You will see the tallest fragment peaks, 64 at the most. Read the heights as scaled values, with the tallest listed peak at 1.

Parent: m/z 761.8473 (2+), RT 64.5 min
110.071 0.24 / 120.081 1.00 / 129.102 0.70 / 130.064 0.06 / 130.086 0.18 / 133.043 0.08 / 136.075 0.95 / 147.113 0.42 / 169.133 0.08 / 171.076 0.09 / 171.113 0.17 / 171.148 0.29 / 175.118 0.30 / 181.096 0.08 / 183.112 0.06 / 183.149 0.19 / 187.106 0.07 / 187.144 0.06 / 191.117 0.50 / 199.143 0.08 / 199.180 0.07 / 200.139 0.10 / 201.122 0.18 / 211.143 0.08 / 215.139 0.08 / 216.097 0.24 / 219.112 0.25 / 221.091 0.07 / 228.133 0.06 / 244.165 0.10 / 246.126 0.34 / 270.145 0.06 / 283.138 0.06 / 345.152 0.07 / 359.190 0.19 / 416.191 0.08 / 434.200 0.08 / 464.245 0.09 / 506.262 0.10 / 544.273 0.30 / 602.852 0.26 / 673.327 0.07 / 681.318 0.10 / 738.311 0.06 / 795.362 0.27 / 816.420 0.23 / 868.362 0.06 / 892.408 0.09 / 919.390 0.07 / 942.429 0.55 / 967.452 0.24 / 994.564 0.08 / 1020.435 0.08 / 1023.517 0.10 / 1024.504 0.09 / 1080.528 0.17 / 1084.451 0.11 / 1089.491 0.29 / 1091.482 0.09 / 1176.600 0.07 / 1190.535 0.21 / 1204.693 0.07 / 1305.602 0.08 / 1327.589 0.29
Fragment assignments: 147.113 -> y1, 681.318 -> y5, 795.362 -> y6, 942.429 -> y7, 1089.491 -> y8, 1190.535 -> y9, 219.112 -> b2, 434.200 -> b4, 129.102 -> y1-18, 130.086 -> y1-17, 416.191 -> b4-18, 191.117 -> a2, 216.097 -> internal-NT, 120.081 -> imm. F, 136.075 -> imm. Y
Best match: AFNTFFNNYQEK
Reliability: strong, 90%
Chemical formula: C71H95N17O21 | Calculated mass: 1521.6888 Da | Error: -5.8 ppm | Cleavages seen: 7 of 11

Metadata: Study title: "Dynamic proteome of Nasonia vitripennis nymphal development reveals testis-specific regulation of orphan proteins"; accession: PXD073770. Organism of origin: Nasonia vitripennis. For digestion, trypsin was used. Data were collected on Q Exactive HF.